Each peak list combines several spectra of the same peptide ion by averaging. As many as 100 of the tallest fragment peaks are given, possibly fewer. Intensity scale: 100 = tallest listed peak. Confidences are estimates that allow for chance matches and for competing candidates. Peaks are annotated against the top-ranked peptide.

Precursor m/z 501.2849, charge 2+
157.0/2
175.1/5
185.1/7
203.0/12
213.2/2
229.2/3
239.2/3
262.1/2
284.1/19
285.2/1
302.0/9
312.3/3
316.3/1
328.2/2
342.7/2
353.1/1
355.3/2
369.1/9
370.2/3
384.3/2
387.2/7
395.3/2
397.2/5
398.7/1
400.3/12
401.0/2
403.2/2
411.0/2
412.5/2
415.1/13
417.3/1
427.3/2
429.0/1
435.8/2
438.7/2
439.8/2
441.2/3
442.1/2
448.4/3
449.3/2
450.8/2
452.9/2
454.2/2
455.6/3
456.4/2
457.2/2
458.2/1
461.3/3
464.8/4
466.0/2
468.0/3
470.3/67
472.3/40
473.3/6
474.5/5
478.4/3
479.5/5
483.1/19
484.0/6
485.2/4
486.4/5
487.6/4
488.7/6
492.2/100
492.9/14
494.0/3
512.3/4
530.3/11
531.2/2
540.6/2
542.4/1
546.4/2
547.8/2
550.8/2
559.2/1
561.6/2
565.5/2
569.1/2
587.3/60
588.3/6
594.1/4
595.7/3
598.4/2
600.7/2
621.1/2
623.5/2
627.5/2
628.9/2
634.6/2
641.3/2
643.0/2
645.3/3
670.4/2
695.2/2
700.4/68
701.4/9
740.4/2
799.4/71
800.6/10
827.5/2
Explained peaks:
m/z 492.2: prec-H2O++
m/z 799.4: y7
m/z 700.4: y6
m/z 587.3: y5
m/z 472.3: y4
m/z 284.1: b3-H2O
m/z 415.1: b4
m/z 400.3: y7++
m/z 203.0: b2
m/z 530.3: b5
m/z 800.6: y7 M+1
m/z 302.0: b3
m/z 701.4: y6 M+1
m/z 185.1: b2-H2O
m/z 387.2: a4
m/z 473.3: y4 M+1
m/z 588.3: y5 M+1
m/z 397.2: b4-H2O
m/z 512.3: b5-H2O
m/z 740.4: b7
m/z 262.1: y2
m/z 531.2: b5 M+1
Peptide call: TTVLDPISR
Match confidence: 99%
Molecular formula: C43H76N12O15
Theoretical neutral mass: 1000.5553 Da
Source protein: Protein hob3 (hob3, Q9UUM7)

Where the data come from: The sample was obtained from Schizosaccharomyces pombe. For these spectra the fragmentation method was CID. MS2 resolution: low (0.5 m/z tolerance).